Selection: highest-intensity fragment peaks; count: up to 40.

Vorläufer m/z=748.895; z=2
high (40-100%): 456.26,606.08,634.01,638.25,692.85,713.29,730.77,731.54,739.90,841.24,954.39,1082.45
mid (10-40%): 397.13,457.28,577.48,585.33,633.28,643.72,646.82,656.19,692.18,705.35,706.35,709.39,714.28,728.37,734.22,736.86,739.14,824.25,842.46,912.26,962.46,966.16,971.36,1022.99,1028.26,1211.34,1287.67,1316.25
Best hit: ETLAQLQQEFQR[Label:13C(6)] (confidence 99%)
Mods: a heavy SILAC label on R12
Molecular formula: C58[13C]6H103N19O22
Backbone bonds with an ion: 8 of 11
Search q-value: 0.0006
Protein match: Prefoldin subunit 6 (Pfdn6, Q03958)
Protein positions: 106-117
Protein's organism: Mus musculus
Precursor neutral mass: 1495.775 Da
Assignments: b4-H2O at 397.13 | y3 at 456.26 | y9²⁺ at 577.48 | y4 at 585.33 | y10²⁺ at 634.01 | b6-H2O at 638.25 | b6 at 656.19 | y5 at 713.29 | y5 isotope at 714.28 | parent-H2O²⁺ at 739.90 | y6-NH3 at 824.25 | y6 at 841.24 | b8 at 912.26 | y7 at 954.39 | y8 at 1082.45

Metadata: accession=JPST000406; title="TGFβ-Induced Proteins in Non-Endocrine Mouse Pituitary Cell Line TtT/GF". Source species: Mus musculus. Recorded for this sample: strain: TtT/GF; material: cultured cells; silac mix: vehicle (light) and TGFβ (heavy); fraction: fraction 4. Proteolysis: trypsin. The instrument in this experiment was LTQ Orbitrap. Expect fragment mass errors of up to 0.5 m/z.